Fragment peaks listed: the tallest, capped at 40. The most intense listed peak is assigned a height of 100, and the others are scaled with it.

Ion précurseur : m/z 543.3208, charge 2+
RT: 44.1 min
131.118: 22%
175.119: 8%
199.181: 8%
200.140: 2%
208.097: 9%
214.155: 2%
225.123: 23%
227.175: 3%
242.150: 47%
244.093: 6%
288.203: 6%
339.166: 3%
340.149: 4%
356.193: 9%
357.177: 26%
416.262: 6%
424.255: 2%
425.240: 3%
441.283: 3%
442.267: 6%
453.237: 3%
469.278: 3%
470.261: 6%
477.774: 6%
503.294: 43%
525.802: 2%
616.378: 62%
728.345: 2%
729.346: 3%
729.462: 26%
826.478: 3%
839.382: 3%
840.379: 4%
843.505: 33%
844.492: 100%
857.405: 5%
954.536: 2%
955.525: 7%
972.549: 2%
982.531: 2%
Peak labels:
y1	175.119
y2	288.203
y3	416.262
y4	503.294
y5	616.378
y6	729.462
y7	844.492
y8	972.549
b2	242.150
b3	357.177
b4	470.261
y7-H2O	826.478
y8-H2O	954.536
y8-NH3	955.525
y8-H2O 2+	477.774
b2-NH3	225.123
b3-H2O	339.166
b3-NH3	340.149
b4-NH3	453.237
a2	214.155
a4	442.267
int. IL-CO	199.181
int. IL	227.175
int. QN[Deamidated]	244.093
ID: LQN[Deamidated]ILSQLR
Estimated probability: 99%
Modifications: deamidation on N3 | Molecular formula: C47H84N14O15 | Monoisotopic mass: 1084.6241 Da | Precursor error: +2.8 ppm | Share of listed intensity explained: 79% | Bonds covered: 8 of 8 | Protein's organism: Homo sapiens | Precursor neutral mass: 1084.627 Da

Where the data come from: Species of origin: Homo sapiens. Proteins were subjected to digestion with trypsin. The experiment used HCD for fragmentation.